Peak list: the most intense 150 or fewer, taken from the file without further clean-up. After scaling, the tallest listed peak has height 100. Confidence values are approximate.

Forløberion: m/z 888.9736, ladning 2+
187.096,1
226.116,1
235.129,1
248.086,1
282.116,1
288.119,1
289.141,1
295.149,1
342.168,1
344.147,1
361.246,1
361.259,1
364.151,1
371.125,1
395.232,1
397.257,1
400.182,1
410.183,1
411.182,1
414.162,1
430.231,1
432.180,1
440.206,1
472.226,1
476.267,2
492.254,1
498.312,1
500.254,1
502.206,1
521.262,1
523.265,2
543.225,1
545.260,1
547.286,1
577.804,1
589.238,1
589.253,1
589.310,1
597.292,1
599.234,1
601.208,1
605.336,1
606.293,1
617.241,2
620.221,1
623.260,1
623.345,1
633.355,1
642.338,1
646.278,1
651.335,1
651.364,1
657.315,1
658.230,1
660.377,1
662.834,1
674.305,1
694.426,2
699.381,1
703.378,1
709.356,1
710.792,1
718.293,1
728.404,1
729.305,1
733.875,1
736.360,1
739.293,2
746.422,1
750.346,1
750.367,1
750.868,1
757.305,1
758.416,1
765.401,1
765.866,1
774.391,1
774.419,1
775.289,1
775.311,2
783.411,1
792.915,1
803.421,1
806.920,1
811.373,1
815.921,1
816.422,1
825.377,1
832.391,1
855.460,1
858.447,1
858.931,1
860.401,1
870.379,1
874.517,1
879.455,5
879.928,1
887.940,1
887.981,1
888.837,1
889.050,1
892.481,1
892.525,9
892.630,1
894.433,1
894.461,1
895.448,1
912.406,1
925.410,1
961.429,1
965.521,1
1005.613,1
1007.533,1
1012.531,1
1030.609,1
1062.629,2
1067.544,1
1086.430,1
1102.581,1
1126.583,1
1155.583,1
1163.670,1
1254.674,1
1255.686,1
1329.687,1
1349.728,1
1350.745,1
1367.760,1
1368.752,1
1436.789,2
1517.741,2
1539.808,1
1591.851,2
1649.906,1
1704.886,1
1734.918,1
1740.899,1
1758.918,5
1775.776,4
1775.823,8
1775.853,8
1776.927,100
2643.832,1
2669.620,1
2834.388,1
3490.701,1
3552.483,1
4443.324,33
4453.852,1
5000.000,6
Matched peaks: 361.246 = y3, 410.183 = b5, 411.182 = b5+i, 476.267 = y4, 523.265 = b6, 577.804 = b11(2+), 605.336 = y5-18, 623.345 = y5, 633.355 = b7-18, 642.338 = b12-18(2+), 651.335 = b12(2+), 651.364 = b7, 750.367 = b14-18(2+), 750.868 = b14-18(2+)+i, 765.401 = b8, 806.920 = b15-18(2+), 815.921 = b15(2+), 816.422 = b15(2+)+i, 894.433 = b9, 1007.533 = b10, 1012.531 = y8, 1126.583 = y9, 1254.674 = y10, 1255.686 = y10+i, 1349.728 = y11-18, 1350.745 = y11-17, 1367.760 = y11, 1368.752 = y11+i, 1436.789 = y12-18, 1517.741 = b14, 1591.851 = y13, 1776.927 = precursor
Peptide: AGGHSIKNELFFDTLK, probable
Mods: none | Calculated monoisotopic mass: 1775.9206 Da | Precursor error: +6.8 ppm | Cleavages seen: 12 of 15 | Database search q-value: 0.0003 | Measured neutral mass: 1775.933 Da

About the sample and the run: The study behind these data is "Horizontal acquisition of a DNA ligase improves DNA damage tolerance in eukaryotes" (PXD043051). The specimen is from Adineta vaga. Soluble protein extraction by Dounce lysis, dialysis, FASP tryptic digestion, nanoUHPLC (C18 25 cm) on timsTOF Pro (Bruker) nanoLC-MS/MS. The sample: material: whole animal soluble protein extract. Proteolysis was carried out with trypsin. Acquired on timsTOF Pro.